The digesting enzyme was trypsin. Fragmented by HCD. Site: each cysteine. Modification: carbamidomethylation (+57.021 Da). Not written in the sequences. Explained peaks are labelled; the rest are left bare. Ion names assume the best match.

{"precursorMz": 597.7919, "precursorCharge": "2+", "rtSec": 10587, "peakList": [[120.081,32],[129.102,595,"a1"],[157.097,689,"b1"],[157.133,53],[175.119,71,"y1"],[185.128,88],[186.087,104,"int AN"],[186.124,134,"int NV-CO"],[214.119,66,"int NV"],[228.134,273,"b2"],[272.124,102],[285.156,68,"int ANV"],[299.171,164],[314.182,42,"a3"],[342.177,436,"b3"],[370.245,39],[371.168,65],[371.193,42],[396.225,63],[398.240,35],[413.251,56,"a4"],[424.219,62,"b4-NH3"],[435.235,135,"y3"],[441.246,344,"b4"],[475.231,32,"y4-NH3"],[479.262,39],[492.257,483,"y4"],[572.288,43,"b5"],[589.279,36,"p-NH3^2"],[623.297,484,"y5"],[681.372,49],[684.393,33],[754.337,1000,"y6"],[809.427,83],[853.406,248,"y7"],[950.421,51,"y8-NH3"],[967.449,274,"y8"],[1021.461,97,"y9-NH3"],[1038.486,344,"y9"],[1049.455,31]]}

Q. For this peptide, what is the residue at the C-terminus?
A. Arginine, written R.

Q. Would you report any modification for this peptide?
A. Yes, this peptide carries carbamylation on the N-terminus.

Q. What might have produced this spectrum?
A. (carb)-LANVMMGPYR (prob. 0.99)

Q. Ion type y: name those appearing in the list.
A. y1, y3, y4, y5, y6, y7, y8 and y9.

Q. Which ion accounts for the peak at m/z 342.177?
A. The ion b3 gives the peak at m/z 342.177; it corresponds to the first 3 residues (LAN), charge 1+.

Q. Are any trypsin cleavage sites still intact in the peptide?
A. It has none.

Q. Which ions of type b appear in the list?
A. b1, b2, b3, b4 and b5.